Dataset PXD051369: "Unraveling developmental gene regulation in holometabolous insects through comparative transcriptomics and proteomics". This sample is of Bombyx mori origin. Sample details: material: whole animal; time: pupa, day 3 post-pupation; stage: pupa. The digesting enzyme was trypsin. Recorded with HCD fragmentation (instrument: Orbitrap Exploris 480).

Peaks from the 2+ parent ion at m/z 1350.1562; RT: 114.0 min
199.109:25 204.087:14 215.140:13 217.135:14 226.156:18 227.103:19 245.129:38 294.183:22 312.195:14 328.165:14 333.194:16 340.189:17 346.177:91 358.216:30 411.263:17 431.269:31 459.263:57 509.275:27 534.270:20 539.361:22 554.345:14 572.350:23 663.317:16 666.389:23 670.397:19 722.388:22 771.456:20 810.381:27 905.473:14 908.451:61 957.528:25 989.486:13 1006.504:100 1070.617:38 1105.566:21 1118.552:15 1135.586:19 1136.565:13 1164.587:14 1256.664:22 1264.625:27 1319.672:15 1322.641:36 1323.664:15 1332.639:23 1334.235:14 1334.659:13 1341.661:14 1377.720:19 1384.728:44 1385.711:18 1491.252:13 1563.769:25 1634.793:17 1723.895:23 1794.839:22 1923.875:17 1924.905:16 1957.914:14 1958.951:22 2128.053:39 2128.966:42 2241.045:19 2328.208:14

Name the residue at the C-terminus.
Lysine (K).

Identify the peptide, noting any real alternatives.
1. TPFILGFEC(cam)AGEIEQVGENVTNFK	99%

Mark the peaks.
346.177  b3
908.451  y8
459.263  b4
431.269  a4
358.216  internal PFI
1264.625  y11
509.275  y4
199.109  b2
1563.769  y14
572.350  b5
722.388  y6
294.183  y2
1794.839  y16
1377.720  y12
1135.586  y10
2241.045  y20
1634.793  y15
1923.875  y17
1118.552  b10-H2O
1341.661  precursor-NH3++
905.473  b8
328.165  b3-H2O
1136.565  b10

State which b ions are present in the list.
b2, b3, b4, b5, b8 and b10.

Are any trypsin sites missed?
The peptide contains none.